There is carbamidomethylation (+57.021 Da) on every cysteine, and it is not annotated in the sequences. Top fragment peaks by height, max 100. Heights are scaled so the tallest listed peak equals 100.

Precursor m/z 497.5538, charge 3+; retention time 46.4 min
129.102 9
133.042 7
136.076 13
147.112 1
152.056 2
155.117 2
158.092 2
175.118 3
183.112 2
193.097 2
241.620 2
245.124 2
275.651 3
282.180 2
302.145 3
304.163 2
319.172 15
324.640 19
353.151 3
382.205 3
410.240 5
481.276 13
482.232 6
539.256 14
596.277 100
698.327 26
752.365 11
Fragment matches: imm. C(cam) 133.04, imm. Y 136.08, y1-NH3 158.09, y1 175.12, y4^2 241.62, y2-NH3 245.12, b3-H3PO4 282.18, y3-NH3 302.15, y3 319.17, b5-H3PO4 410.24, b6-H3PO4 481.28, y4 482.23, y5 539.26, y6 596.28, b8-H3PO4 698.33, y8 752.37
Assignment: VS(ph)LAGACGVGGYGSR, 99%
PTMs: phosphorylation on S2; Calculated monoisotopic mass: 1489.6385 Da; Precursor error: +0.7 ppm; Share of listed intensity explained: 82%; Cleavages seen: 6 of 14; From protein: Keratin, type II cytoskeletal 5 (KRT5, P13647); Order taken from the database: V1-C7, G8-V9, G13-S14

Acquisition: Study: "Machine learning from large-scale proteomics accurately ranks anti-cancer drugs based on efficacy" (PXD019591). Sample species: Homo sapiens. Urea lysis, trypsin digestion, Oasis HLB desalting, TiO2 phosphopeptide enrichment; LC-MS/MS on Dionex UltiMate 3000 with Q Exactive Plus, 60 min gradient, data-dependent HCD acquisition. Sample details: material: cancer cell line. Enzymatic digestion was performed using trypsin. The mass spectrometer used for acquisition was Q Exactive Plus.